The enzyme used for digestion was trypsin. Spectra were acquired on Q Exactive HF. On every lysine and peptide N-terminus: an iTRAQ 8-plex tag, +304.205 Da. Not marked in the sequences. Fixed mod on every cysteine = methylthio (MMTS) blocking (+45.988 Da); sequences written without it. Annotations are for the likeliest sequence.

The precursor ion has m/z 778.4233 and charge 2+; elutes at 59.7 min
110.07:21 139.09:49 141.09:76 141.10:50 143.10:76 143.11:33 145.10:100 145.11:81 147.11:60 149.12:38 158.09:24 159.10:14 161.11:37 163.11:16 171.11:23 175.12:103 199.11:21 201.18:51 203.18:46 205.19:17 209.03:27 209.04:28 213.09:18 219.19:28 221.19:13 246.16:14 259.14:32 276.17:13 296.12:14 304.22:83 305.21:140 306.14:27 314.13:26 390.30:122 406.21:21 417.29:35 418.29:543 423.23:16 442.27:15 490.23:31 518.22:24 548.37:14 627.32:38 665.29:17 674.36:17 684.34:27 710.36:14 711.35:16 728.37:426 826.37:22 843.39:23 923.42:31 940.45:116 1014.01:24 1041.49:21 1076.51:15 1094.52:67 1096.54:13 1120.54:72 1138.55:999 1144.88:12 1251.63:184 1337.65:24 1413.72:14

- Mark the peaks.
  y1+ +R	175.12
y2+ +T	276.17
y3+ +F	423.23
y5+ +GF	627.32
y6+ +T	728.37
y7+ +D	843.39
y8+ +P	940.45
y9+ +T	1041.49
y10+ +P	1138.55
b1+ +I	418.29
y1-NH3+	158.09
y2-NH3+	259.14
y3-NH3+	406.21
y6-H2O+	710.36
y6-NH3+	711.35
y7-NH3+	826.37
y8-NH3+	923.42
y10-H2O+	1120.54
a1+	390.30
int PT-CO	171.11
int PT	199.11
int PD	213.09
int TPD-H2O	296.12
int TGF	306.14
int TPD	314.13
int PDTGF	518.22
int PDTGFF	665.29

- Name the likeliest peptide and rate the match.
  IPTPDTGFFTR (firm, 99%)

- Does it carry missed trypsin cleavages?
  Missed sites: 0.

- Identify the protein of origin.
  Violaxanthin de-epoxidase (WVDE, Q9AU61), residues 244 to 254; the same sequence is also encoded elsewhere (other genes: 1).

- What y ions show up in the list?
  y1, y2, y3, y5, y6, y7, y8, y9 and y10.